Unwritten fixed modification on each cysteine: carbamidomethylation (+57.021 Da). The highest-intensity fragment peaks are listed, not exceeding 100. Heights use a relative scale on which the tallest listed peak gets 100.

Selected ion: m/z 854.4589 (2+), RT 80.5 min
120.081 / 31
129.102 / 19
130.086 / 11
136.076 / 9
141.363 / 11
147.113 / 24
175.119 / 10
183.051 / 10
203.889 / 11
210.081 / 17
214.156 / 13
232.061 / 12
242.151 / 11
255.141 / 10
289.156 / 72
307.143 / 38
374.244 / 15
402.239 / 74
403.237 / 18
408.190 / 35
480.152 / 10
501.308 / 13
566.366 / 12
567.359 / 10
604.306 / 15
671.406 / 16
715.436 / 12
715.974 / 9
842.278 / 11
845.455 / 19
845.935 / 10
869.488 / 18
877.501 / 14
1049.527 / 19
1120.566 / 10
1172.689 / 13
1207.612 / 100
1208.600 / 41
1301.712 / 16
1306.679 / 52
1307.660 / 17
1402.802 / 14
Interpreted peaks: 147.113 y1 +K, 307.143 y2 +C, 408.190 y3 +T, 877.501 y7, 1049.527 y9 +GD, 1120.566 y10 +A, 1207.612 y11 +S, 604.306 y11²⁺, 1306.679 y12 +V, 289.156 b2 +[Formyl]-FL, 402.239 b3 +L, 501.308 b4 +V, 129.102 y1-H2O, 130.086 y1-NH3, 374.244 a3, 845.455 prec-H2O²⁺, 845.935 prec-NH3²⁺, 120.081 imm. F
Call: [Formyl]-FLLVSAGDRVTITCK [0.90]
Mods: formylation on the N-terminus | Chemical formula: C75H126N20O23S | Monoisotopic mass: 1706.9025 Da | Mass error: +0.4 ppm | Share of listed intensity explained: 63% | Bonds covered: 9 of 14 | Observed mass: 1706.903 Da | Residues whose order the peaks leave open: F1-L2, G7-D8, R9-I12

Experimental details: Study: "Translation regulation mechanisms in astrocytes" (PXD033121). Taxon: Mus musculus. Proteins were cut into peptides with trypsin. MS/MS on Q Exactive HF, fragmentation by HCD.